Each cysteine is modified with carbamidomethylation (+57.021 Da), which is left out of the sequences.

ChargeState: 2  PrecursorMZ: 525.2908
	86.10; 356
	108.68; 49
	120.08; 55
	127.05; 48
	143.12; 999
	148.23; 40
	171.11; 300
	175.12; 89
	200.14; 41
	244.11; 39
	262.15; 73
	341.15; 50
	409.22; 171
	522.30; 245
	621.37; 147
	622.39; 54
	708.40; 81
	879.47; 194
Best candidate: GLGNSVIFSR
Estimated probability: 99%
Close rivals: none close
Formula: C46H76N14O14; Calculated mass: 1048.5665 Da; Explained intensity: 91%; Backbone bonds with an ion: 7 of 9; Organism: Verticillium dahliae; Precursor neutral mass: 1048.567 Da; Order taken from the database: G1-L2, G3-N4
Identified fragments:
175.12 y1
262.15 y2
409.22 y3
522.30 y4
621.37 y5
708.40 y6
879.47 y8
171.11 b2
143.12 a2
200.14 a3
86.10 immonium L/I
120.08 immonium F

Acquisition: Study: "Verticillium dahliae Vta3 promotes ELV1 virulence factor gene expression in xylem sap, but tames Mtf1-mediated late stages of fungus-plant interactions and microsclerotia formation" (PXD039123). Organism(s): Verticillium dahliae JR2. Mycelium grown 5 days in potato dextrose medium; protein extraction, GFP-Trap agarose pull-down, chloroform-methanol extraction, trypsin digest with RapiGest, StageTip cleanup; nanoLC-MS/MS on Q Exactive HF (HCD), MaxQuant/Perseus label-free analysis. Sample conditions: strain: JR2; material: mycelium; medium: potato dextrose medium; time: 5 days growth; extract: GFP-Trap pull-down eluate. The digestion used trypsin. The instrument used was Q Exactive HF. Fragment m/z values are singly charged equivalents where a charge could be assigned, and as recorded otherwise.